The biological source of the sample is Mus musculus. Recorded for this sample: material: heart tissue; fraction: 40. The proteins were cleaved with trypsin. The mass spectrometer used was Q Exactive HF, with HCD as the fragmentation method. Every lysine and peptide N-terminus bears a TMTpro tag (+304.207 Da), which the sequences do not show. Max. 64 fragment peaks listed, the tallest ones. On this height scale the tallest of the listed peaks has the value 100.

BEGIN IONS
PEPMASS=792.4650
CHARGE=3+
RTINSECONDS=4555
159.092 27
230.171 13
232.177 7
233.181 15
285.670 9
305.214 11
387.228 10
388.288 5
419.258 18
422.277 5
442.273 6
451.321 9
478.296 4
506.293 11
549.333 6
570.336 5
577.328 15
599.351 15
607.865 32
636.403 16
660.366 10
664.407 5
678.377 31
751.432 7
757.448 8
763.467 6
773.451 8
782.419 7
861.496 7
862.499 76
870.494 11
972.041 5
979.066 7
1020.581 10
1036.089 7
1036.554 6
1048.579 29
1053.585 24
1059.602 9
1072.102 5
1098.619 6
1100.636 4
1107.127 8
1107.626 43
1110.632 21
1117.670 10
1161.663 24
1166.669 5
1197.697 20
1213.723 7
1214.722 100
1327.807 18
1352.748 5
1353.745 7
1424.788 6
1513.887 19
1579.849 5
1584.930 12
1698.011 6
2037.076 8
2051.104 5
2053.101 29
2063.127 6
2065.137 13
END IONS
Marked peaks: 451.321: y1+ | 636.403: y4+ | 751.432: y5+ | 1117.670: y8+ | 1214.722: y9+ | 607.865: y9++ | 1327.807: y10+ | 664.407: y10++ | 1513.887: y11+ | 757.448: y11++ | 1584.930: y12+ | 1698.011: y13+ | 979.066: y16++ | 419.258: b1+ | 506.293: b2+ | 577.328: b3+ | 678.377: b4+ | 862.499: b6+ | 1048.579: b7+ | 1161.663: b8+ | 870.494: b13++ | 1100.636: y8-NH3+ | 1197.697: y9-NH3+ | 599.351: y9-NH3++ | 660.366: b4-H2O+ | 773.451: b5-H2O+ | 861.496: b13-H2O++ | 478.296: a2+ | 549.333: a3+ | 1020.581: a7+ | 159.092: imm W | 305.214: tag ion
Top hit: NSATLAWLPPLRDGGAK (0.99)
Precursor mass error: +4.8 ppm
Explained intensity: 65%
Backbone bonds with an ion: 12 of 16
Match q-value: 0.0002
Precursor neutral mass: 2374.373 Da
Order taken from the database: P10-R12, G14-A16